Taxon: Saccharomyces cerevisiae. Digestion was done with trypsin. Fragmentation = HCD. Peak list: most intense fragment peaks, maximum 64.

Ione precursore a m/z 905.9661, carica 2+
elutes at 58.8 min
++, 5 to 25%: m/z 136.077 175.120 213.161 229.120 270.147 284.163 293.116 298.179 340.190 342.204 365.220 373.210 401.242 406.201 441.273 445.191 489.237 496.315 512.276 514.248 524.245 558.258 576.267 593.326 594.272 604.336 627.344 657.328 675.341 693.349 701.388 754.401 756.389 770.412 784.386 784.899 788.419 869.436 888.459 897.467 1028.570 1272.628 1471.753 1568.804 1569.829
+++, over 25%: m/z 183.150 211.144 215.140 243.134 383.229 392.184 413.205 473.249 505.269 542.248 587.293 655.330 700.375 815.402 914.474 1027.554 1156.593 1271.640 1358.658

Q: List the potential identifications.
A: LEPISDELVDINPNSR, probability 99%

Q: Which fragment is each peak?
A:
1358.66 → y12
815.40 → y7
183.15 → int. PI-28
914.47 → y8
700.38 → y6
1027.55 → y9
587.29 → y5
473.25 → y4
505.27 → y9-18(2+)
211.14 → int. PI
542.25 → int. PISDE
413.21 → int. PISD
655.33 → b6
1156.59 → y10
243.13 → b2
215.14 → a2
1271.64 → y11
784.90 → y14(2+)
1568.80 → y14
298.18 → int. PIS
213.16 → int. LV
340.19 → b3
342.20 → int. ELV
175.12 → y1
229.12 → int. DI
1471.75 → y13
897.47 → b8
441.27 → int. LVDI
784.39 → b7

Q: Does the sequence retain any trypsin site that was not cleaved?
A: Count: 0.

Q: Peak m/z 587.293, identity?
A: The ion at m/z 587.293 is y5, corresponding to the last 5 residues (NPNSR), charge 1+.

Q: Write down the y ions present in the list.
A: y1, y4, y5, y6, y7, y8, y9, y10, y11, y12, y13 and y14.

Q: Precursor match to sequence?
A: Since the calculated m/z is 905.9627, the error works out to +3.7 ppm.